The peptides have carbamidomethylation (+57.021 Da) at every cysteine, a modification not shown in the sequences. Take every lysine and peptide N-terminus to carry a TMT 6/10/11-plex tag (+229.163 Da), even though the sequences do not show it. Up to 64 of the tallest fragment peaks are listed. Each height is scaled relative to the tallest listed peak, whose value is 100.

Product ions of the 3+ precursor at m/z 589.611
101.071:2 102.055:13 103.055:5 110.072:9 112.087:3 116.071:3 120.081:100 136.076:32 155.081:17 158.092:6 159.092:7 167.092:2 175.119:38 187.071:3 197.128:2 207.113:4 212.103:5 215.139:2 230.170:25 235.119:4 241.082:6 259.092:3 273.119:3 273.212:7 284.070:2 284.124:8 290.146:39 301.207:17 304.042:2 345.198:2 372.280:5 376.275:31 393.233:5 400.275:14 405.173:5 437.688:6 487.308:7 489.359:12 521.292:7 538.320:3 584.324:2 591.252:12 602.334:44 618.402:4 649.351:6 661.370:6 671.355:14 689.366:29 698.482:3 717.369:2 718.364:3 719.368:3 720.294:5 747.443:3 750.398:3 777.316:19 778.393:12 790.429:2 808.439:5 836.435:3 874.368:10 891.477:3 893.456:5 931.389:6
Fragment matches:
175.12  y1+
290.15  y2+
405.17  y3+
591.25  y4+
720.29  y5+
777.32  y6+
874.37  y7+
437.69  y7++
931.39  y8+
301.21  b1+
400.28  b2+
487.31  b3+
602.33  b4+
689.37  b5+
836.44  b6+
893.46  b7+
158.09  y1-NH3+
273.12  y2-NH3+
584.32  b4-H2O+
671.36  b5-H2O+
273.21  a1+
372.28  a2+
661.37  a5+
808.44  a6+
155.08  internal-GP
187.07  internal-GE
212.10  internal-GPG
284.12  internal-PGE
102.06  immonium E
112.09  immonium R-NH3
120.08  immonium F
159.09  immonium W
230.17  tag ion
Putative peptide: AVSDSFGPGEWDDR
Confidence: 99%
Molecular formula: C74[13C]4H112N19[15N]O27 | Theoretical neutral mass: 1765.8110 Da | Intensity explained: 73% | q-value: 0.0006 | Taxon: Homo sapiens | Observed mass: 1765.811 Da | Residues the ladder does not order: none

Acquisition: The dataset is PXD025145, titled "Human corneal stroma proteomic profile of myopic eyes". The biological material was derived from Homo sapiens. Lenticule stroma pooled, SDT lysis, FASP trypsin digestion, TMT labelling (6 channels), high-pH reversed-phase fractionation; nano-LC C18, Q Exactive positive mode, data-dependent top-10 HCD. Experimental condition: run type: fraction series; material: corneal stroma tissue (surgical lenticule); clinical group: myopia; tmt channels: low myopia (3 pools) and high myopia (3 pools); fraction: fraction 2. Digested with trypsin. Peptides were fragmented with HCD and the spectra were recorded on Q Exactive.